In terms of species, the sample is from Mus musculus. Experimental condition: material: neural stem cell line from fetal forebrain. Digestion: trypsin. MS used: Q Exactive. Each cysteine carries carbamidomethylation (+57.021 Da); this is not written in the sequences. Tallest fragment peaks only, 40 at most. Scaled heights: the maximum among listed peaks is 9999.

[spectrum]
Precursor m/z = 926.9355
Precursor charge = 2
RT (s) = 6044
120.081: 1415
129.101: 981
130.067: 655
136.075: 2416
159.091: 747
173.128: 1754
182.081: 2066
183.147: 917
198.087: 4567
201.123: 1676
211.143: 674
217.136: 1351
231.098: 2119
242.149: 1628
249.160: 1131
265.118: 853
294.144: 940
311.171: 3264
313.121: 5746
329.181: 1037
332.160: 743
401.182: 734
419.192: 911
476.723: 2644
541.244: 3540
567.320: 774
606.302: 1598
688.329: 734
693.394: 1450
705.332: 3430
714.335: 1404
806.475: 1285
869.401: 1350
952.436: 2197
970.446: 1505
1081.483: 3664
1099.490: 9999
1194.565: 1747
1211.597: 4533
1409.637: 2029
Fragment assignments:
120.081 → immonium F
136.075 → immonium Y
173.128 → int. SI-CO
182.081 → y(1)
183.147 → a(2)
201.123 → int. SI
211.143 → b(2)
231.098 → int. TE
242.149 → int. LQ
265.118 → int. YT
311.171 → int. LQS-H2O
313.121 → y(2)
329.181 → int. LQS
332.160 → int. PSF
419.192 → int. PSFS
688.329 → b(7)-H2O
869.401 → b(8)
952.436 → b(9)-H2O
970.446 → b(9)
1081.483 → b(10)-H2O
1099.490 → b(10)
1194.565 → b(11)-H2O
First choice: LPSFSSSYTELQSIMY
Est. probability: 90%
Calculated monoisotopic mass: 1851.8601 Da; Precursor error: -2.0 ppm; Intensity explained: 59%; Backbone bonds with an ion: 6 of 15; Protein: Peroxisomal multifunctional enzyme type 2 (Hsd17b4, P51660); Residues: 331-346; Neutral mass: 1851.856 Da; Stretches of unproven order: L1-P2, S3-Y8, L11-I14